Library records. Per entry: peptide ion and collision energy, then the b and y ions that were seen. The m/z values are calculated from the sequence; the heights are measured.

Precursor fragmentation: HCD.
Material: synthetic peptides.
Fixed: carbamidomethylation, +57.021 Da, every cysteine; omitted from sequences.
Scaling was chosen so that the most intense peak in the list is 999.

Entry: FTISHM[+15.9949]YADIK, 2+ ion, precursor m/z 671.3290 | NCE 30
> 147.113 491 (y1)
> 249.123 275 (b2)
> 260.197 999 (y2)
> 375.224 84 (y3)
> 446.261 52 (y4)
> 447.213 99 (y7(2+))
> 449.239 19 (b4)
> 490.729 170 (y8(2+))
> 541.734 82 (b9(2+))
> 547.271 289 (y9(2+))
> 586.298 108 (b5)
> 597.795 170 (y10(2+))
> 609.324 120 (y5)
> 733.334 73 (b6)
> 756.360 140 (y6)
> 893.419 177 (y7)
> 896.397 63 (b7)
> 967.434 53 (b8)
> 980.451 350 (y8)
> 1082.461 591 (b9)
> 1093.535 171 (y9)
> 1194.582 24 (y10)
> 1195.545 71 (b10)

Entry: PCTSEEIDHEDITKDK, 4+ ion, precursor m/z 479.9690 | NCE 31
> 147.113 867 (y1)
> 246.145 91 (y4(2+))
> 258.091 510 (b2)
> 262.140 453 (y2)
> 302.687 192 (y5(2+))
> 329.170 123 (y8(3+))
> 359.138 299 (b3)
> 367.512 84 (y9(3+))
> 390.235 274 (y3)
> 405.207 189 (y10(3+))
> 446.170 351 (b4)
> 491.282 512 (y4)
> 493.251 738 (y8(2+))
> 520.246 88 (y13(3+))
> 550.765 999 (y9(2+))
> 575.213 424 (b5)
> 604.366 125 (y5)
> 607.307 855 (y10(2+))
> 657.251 663 (b11(2+))
> 671.828 581 (y11(2+))
> 704.256 337 (b6)
> 719.393 219 (y6)
> 736.349 190 (y12(2+))
> 779.865 279 (y13(2+))
> 830.389 104 (y14(2+))
> 848.436 258 (y7)
> 985.495 73 (y8)

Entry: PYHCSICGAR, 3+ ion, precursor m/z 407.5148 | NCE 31
> 175.119 230 (y1)
> 232.108 101 (y4(2+))
> 246.156 58 (y2)
> 261.123 190 (b2)
> 279.610 108 (b4(2+))
> 303.178 379 (y3)
> 323.126 199 (b5(2+))
> 398.182 225 (b3)
> 463.208 999 (y4)
> 558.213 71 (b4)
> 576.292 170 (y5)
> 645.245 204 (b5)
> 663.324 106 (y6)
> 823.355 118 (y7)

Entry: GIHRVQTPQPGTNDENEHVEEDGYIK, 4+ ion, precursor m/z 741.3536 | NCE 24
> 147.113 44 (y1)
> 308.172 29 (b3)
> 346.204 55 (b6(2+))
> 396.727 137 (b7(2+))
> 445.254 61 (b8(2+))
> 464.273 19 (b4)
> 480.282 50 (y4)
> 509.283 858 (b9(2+))
> 545.264 22 (y9(2+))
> 563.341 31 (b5)
> 586.320 36 (b11(2+))
> 649.285 405 (y17(3+))
> 666.807 18 (y11(2+))
> 670.984 35 (b18(3+))
> 691.400 89 (b6)
> 693.865 24 (b13(2+))
> 724.322 311 (y19(3+))
> 731.328 65 (y12(2+))
> 758.005 79 (y20(3+))
> 792.448 212 (b7)
> 828.378 35 (b22(3+))
> 845.863 47 (y14(2+))
> 847.385 22 (b23(3+))
> 853.394 64 (y7)
> 885.748 31 (y23(3+))
> 896.387 53 (y15(2+))
> 924.898 65 (y16(2+))
> 931.434 91 (y24(3+))
> 952.462 34 (y8)
> 973.424 999 (y17(2+))
> 1017.559 172 (b9)
> 1037.453 21 (y18(2+))
> 1085.980 65 (y19(2+))
> 1136.504 29 (y20(2+))
> 1352.105 25 (b24(2+))

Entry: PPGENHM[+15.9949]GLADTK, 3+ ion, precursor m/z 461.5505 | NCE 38
> 147.113 402 (y1)
> 195.113 38 (b2)
> 248.160 999 (y2)
> 252.134 16 (b3)
> 316.643 163 (b6(2+))
> 363.187 73 (y3)
> 390.161 102 (b7(2+))
> 418.671 135 (b8(2+))
> 434.225 105 (y4)
> 475.213 36 (b9(2+))
> 495.220 122 (b5)
> 501.737 17 (y9(2+))
> 547.309 21 (y5)
> 568.245 26 (b11(2+))
> 604.330 134 (y6)
> 632.279 128 (b6)
> 643.296 21 (y12(2+))
> 751.365 24 (y7)

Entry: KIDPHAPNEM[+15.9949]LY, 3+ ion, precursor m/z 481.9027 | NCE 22
> 182.081 464 (y1)
> 295.165 102 (y2)
> 296.166 24 (b5(2+))
> 331.685 15 (b6(2+))
> 357.213 189 (b3)
> 437.233 38 (b8(2+))
> 442.201 9 (y3)
> 501.754 135 (b9(2+))
> 544.247 44 (y9(2+))
> 575.271 999 (b10(2+))
> 591.325 20 (b5)
> 631.814 854 (b11(2+))
> 662.362 52 (b6)
> 782.339 12 (y6)
> 1002.500 10 (b9)
> 1149.536 10 (b10)

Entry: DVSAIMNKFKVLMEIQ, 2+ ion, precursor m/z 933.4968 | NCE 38
> 147.076 999 (y1)
> 215.103 804 (b2)
> 260.160 413 (y2)
> 302.135 482 (b3)
> 373.172 558 (b4)
> 486.256 199 (b5)
> 617.296 79 (b6)
> 860.491 59 (y7)
> 1006.503 177 (b9)
> 1233.666 51 (b11)

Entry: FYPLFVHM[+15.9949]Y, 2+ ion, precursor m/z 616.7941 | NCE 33
> 182.081 57 (y1)
> 311.139 248 (b2)
> 329.117 281 (y2)
> 356.660 10 (y5(2+))
> 408.192 31 (b3)
> 413.202 10 (y6(2+))
> 461.728 999 (y7(2+))
> 466.175 959 (y3)
> 521.276 10 (b4)
> 543.260 38 (y8(2+))
> 565.244 277 (y4)
> 712.312 872 (y5)
> 825.396 464 (y6)
> 922.449 971 (y7)

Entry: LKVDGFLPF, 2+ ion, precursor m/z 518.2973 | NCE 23
> 166.086 13 (y1)
> 242.186 30 (b2)
> 263.139 999 (y2)
> 341.255 16 (b3)
> 376.223 61 (y3)
> 435.758 15 (b8(2+))
> 456.282 25 (b4)
> 660.372 109 (b6)
> 773.456 466 (b7)

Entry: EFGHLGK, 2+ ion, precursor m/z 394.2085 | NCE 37
> 147.113 604 (y1)
> 204.134 999 (y2)
> 227.642 156 (y4(2+))
> 256.153 110 (y5(2+))
> 317.218 652 (y3)
> 454.277 151 (y4)
> 511.299 349 (y5)
> 641.304 64 (b6)

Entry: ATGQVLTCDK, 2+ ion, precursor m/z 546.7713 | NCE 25
> 147.113 53 (y1)
> 173.092 664 (b2)
> 262.140 71 (y2)
> 318.655 11 (y5(2+))
> 358.172 295 (b4)
> 368.189 29 (y6(2+))
> 422.170 210 (y3)
> 432.218 74 (y7(2+))
> 457.241 250 (b5)
> 460.729 181 (y8(2+))
> 511.253 288 (y9(2+))
> 523.218 704 (y4)
> 570.325 107 (b6)
> 636.302 999 (y5)
> 671.372 17 (b7)
> 735.371 691 (y6)
> 831.403 6 (b8)
> 863.429 85 (y7)
> 920.451 669 (y8)
> 946.430 12 (b9)
> 1021.498 24 (y9)

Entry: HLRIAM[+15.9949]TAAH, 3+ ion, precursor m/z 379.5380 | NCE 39
> 156.077 999 (y1)
> 204.129 93 (b3(2+))
> 227.114 139 (y2)
> 251.150 80 (b2)
> 260.671 27 (b4(2+))
> 296.190 129 (b5(2+))
> 298.151 97 (y3)
> 369.708 142 (b6(2+))
> 399.199 25 (y4)
> 407.251 57 (b3)
> 420.231 26 (b7(2+))
> 520.335 20 (b4)
> 591.373 62 (b5)
> 738.408 19 (b6)
> 839.456 7 (b7)